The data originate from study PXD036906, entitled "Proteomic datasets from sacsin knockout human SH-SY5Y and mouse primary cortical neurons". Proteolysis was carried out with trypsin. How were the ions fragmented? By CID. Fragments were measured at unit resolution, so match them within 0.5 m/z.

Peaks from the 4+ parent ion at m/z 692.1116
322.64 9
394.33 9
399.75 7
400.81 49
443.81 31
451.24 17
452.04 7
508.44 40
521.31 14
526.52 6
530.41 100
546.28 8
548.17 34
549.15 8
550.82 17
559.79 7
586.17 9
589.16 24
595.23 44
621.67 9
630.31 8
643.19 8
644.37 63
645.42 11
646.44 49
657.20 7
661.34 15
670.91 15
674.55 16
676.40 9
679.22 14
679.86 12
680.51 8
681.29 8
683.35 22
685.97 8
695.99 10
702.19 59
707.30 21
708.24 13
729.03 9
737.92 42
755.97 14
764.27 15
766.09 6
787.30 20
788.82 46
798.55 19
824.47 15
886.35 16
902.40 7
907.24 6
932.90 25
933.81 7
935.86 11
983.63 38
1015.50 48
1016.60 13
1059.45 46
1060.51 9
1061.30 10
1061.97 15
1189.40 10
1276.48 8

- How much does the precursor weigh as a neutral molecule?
  Take the m/z, subtract 1.00728, multiply what remains by 4, and you get 2764.417 Da.

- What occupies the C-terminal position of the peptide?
  K, that is, lysine.

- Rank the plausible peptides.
  [+229.1629]-LANSEGTSEAWVDQFTRPGNK[+229.1629]
Assignment confidence: firm
Could also be: n/a

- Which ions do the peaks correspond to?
  y_5++ 400.81
y_6++ 451.24
y_11+++ 526.52
b_9++ 559.79
b_10++ 595.23
y_4+ 644.37
y_4+ isotope 645.42
y_9++ 646.44
y_10++ 695.99
b_12-H2O++ 729.03
b_12++ 737.92
y_11++ 788.82
y_12++ 824.47
b_7+ 902.40
b_15++ or y_14++ 932.90
b_17++ 1061.97
b_10+ 1189.40